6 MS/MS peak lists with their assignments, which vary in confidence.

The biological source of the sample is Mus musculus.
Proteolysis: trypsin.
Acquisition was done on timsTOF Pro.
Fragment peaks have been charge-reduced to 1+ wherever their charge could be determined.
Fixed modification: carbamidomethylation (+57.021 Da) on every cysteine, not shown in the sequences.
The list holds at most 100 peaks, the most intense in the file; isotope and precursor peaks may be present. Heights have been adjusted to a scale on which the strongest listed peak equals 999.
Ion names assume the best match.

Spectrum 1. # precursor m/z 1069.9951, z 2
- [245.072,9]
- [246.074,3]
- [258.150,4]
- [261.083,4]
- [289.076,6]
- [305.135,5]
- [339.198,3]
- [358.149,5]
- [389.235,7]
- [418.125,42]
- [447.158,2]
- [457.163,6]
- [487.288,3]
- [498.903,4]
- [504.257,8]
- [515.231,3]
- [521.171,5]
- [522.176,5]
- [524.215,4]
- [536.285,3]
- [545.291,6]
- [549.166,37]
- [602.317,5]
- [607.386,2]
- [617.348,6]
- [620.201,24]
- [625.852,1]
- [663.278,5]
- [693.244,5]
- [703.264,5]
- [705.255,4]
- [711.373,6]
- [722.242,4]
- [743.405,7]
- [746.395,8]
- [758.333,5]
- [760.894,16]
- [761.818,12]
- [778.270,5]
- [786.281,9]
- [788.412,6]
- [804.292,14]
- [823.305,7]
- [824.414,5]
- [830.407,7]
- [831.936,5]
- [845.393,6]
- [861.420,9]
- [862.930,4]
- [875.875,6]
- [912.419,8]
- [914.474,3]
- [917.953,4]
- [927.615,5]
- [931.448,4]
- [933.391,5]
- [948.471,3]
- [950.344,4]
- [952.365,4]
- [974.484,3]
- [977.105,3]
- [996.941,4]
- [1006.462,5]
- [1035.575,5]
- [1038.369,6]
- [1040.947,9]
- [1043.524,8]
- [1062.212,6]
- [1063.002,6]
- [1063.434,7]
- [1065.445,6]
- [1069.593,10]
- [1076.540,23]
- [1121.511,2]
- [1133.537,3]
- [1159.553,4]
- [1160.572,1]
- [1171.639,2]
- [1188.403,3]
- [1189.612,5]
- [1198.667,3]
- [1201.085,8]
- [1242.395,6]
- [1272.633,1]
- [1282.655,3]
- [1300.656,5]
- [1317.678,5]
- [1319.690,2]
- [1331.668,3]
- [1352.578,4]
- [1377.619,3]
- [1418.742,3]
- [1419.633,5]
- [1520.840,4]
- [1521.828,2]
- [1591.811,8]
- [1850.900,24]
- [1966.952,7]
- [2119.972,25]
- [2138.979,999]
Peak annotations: y3 +ELK at 389.24, y5 +LD at 617.35, y6 +E at 746.40, y7 +D at 861.42, y9 +SK at 1076.54, y10 +I at 1189.61, y11 +Q at 1317.68, y16 at 1850.90, b3 +(+42.01)-MDE at 418.13, b4 +M at 549.17, b5 +A at 620.20, b9 at 1063.43, b13^2 at 761.82, b15^2 +LD at 875.88, b17^2 +EL at 996.94, y11-17 at 1300.66, b7-18 at 804.29, a4 at 521.17, p at 2138.98
Call: (+42.01)-MDEMATTQISKDELDELK
Match confidence: very likely, 90%
Elemental formula: C88H147N21O36S2 | Backbone bonds with an ion: 12 of 17 | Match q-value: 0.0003 | Taxon: Mus musculus | Measured neutral mass: 2137.976 Da

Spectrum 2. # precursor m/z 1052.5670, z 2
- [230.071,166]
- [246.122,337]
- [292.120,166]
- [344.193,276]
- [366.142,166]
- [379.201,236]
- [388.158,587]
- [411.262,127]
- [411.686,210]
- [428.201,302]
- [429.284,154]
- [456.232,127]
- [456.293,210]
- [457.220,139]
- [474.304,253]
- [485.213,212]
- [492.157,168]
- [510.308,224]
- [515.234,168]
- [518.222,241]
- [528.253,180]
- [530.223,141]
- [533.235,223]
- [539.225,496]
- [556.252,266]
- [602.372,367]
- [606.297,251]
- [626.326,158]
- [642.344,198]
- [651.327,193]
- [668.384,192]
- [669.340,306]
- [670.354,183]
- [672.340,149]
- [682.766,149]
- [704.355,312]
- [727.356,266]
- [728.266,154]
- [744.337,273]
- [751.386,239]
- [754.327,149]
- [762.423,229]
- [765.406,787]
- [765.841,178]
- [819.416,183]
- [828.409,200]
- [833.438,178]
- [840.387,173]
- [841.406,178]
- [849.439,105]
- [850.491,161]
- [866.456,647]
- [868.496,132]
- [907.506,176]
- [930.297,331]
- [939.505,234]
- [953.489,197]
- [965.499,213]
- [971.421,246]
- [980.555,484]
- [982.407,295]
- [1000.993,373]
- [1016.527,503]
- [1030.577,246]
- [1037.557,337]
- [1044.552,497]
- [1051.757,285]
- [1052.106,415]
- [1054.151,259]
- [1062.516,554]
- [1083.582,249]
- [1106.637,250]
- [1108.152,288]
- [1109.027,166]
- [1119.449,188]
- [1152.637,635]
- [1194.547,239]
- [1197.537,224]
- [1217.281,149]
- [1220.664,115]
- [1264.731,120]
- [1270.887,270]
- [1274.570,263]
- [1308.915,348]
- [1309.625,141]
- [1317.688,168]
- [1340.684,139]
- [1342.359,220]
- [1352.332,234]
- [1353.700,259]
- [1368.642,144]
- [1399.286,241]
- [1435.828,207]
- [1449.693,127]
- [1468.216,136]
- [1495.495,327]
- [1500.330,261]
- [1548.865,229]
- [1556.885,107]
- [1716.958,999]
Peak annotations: y5 at 602.37, y6 +Y at 765.41, y7 +T at 866.46, y11 at 1264.73, y14 +LGN at 1548.87, y16 +PA at 1716.96, b3 +CLN at 388.16, b4 +P at 485.21, b5 +A at 556.25, b6 +L at 669.34, b8 +GN at 840.39, b9 +L at 953.49, y7-17 at 849.44, y17-17^2 at 907.51, b5-17 at 539.23, b6-18 at 651.33, b12-18 at 1220.66, a2 at 246.12, a4 at 457.22
Call: CLNPALGNLTALTYLNLSR
Match confidence: near certain, 99%
Elemental formula: C92H154N26O28S | Backbone bonds with an ion: 9 of 18 | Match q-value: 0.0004 | Measured neutral mass: 2103.119 Da

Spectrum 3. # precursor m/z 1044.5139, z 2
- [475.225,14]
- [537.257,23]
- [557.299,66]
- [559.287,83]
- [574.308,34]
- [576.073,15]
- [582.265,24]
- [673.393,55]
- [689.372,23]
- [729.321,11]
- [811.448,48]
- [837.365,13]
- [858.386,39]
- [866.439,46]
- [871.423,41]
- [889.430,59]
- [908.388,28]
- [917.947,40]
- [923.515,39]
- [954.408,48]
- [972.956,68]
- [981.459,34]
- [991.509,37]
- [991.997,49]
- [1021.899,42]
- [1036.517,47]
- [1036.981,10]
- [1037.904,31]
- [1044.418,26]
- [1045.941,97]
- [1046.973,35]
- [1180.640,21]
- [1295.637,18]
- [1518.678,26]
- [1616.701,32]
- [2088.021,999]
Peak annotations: y6 at 673.39, y8 +LH at 923.52, y10 +EQ at 1180.64, b7 at 837.37, b8 +A at 908.39, y5-17 at 557.30, y15-18^2 at 871.42, p at 2088.02
Call: AEKSEEYAEQLHVQLADK
Match confidence: toss-up, 60%
Measured neutral mass: 2087.013 Da

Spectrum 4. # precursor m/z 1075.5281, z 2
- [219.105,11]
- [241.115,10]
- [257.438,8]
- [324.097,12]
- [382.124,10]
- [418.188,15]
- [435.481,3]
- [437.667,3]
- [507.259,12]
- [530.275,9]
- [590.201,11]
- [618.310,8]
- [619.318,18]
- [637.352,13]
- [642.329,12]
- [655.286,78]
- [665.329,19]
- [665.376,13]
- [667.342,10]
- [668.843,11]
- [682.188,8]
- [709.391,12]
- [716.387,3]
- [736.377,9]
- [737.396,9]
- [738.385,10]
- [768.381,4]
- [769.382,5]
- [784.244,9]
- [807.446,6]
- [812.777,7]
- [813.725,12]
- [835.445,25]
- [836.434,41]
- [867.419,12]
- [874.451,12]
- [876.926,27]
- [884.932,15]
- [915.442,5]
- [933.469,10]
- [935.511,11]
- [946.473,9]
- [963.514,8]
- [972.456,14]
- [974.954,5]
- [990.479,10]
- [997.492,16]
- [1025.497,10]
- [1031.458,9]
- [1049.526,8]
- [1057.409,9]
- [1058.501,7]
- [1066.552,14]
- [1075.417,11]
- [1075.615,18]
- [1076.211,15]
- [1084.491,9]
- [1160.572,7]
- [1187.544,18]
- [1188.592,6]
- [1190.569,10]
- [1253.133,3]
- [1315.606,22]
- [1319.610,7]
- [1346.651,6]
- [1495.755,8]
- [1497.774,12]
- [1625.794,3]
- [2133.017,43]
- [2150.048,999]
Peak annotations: y5 at 655.29, y7 +FI at 915.44, y8 +G at 972.46, y10 +SQ at 1187.54, y11 +Q at 1315.61, b6 at 665.33, b7 +A at 736.38, b8 +V at 835.45, b12^2 at 618.31, b14 +FI at 1495.76, b9-17 at 946.47, b11-18 at 1160.57, a8 at 807.45, p at 2150.05
Call: SAQLQHAVQSQGFIGYCQK
Match confidence: very likely, 90%
Elemental formula: C93H144N28O29S | Backbone bonds with an ion: 7 of 18 | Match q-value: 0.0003 | Taxon: Mus musculus | Measured neutral mass: 2149.042 Da

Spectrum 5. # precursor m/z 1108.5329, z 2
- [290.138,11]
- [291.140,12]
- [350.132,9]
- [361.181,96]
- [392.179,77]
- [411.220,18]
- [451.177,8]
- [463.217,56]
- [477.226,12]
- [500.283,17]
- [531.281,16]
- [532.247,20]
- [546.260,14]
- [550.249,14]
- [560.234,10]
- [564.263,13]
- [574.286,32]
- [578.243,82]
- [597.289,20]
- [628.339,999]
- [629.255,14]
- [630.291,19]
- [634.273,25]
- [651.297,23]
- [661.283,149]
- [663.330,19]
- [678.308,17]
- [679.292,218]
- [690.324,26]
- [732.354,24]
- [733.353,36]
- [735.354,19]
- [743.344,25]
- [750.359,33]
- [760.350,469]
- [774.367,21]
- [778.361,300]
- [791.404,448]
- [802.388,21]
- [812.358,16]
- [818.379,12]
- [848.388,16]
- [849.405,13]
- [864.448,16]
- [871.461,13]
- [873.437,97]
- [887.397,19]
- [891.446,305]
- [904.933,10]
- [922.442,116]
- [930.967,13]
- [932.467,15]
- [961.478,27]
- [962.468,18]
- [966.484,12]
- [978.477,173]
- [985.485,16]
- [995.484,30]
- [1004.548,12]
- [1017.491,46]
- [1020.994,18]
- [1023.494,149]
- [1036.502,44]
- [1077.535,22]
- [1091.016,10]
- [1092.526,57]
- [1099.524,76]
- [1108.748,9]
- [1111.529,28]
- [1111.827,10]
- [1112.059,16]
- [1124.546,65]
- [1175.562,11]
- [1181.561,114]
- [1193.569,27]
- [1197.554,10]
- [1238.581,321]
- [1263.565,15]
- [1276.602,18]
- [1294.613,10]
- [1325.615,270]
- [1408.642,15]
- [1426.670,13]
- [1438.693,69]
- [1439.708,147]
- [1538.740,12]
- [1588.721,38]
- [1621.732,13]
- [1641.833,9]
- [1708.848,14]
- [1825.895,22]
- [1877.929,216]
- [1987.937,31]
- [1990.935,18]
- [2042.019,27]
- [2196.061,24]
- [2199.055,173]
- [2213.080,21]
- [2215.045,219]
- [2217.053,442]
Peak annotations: y3 +ADR at 361.18, y5 +GI at 531.28, y6 +P at 628.34, y7 +Y at 791.40, y8 +M at 922.44, y9 +T at 1023.49, y10 +T at 1124.55, y11 +G at 1181.56, y12 +G at 1238.58, y13 +S at 1325.62, y14 +L at 1438.69, b3 +DLY at 392.18, b4 +A at 463.22, b6 +NT at 678.31, y7-17 at 774.37, b5-17 at 560.23, b6-17 at 661.28, b7-17 at 760.35, b8-17 at 873.44, b10-17 at 1017.49, b12-17 at 1175.56, b13-17 at 1276.60, p-17^2 at 1099.52, y14+i at 1439.71
Call: DLYANTVLSGGTTMYPGIADR at M+1
Match confidence: very likely, 90%
Elemental formula: C96H151N25O33S | Backbone bonds with an ion: 14 of 20 | Measured neutral mass: 2215.051 Da (M+1 peak)

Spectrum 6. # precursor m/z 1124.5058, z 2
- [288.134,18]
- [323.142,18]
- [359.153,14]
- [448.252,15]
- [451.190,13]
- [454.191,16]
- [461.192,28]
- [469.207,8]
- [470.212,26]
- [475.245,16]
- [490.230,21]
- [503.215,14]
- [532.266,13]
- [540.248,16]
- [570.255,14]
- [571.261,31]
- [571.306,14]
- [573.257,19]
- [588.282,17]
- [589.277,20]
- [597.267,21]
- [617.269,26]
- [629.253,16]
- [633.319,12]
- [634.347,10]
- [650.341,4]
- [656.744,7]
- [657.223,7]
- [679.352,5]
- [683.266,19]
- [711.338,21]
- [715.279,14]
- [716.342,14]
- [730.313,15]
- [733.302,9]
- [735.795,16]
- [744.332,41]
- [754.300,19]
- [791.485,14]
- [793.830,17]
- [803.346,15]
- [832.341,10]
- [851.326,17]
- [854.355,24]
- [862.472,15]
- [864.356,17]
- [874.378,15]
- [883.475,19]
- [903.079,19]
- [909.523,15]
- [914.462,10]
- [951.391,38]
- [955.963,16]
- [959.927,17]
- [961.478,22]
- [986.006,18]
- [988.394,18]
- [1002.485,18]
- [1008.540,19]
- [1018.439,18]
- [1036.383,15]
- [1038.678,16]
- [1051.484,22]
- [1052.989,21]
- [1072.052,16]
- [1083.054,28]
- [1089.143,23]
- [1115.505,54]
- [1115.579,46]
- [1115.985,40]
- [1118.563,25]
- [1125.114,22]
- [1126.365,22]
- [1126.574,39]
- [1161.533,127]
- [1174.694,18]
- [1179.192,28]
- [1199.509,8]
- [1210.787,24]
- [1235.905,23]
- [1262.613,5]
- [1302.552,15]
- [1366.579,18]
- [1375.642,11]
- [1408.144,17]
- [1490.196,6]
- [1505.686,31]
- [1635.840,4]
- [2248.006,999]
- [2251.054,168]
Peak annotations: y3 +HYR at 475.25, y6 +MEE at 864.36, y7 +S at 951.39, y9 +PI at 1161.53, y11 +DV at 1375.64, b4 at 469.21, b6 +FQ at 744.33, b8 +ED at 988.39, b3-18 at 288.13, b4-18 at 451.19, a6 at 716.34, p-18^2 at 1115.51, p-17^2 at 1115.99, p at 2248.01
Call: FSAYFQEDVPISMEEHYR
Match confidence: very likely, 90%
Elemental formula: C102H142N24O32S | Backbone bonds with an ion: 8 of 17 | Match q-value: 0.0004 | Taxon: Mus musculus | Measured neutral mass: 2246.997 Da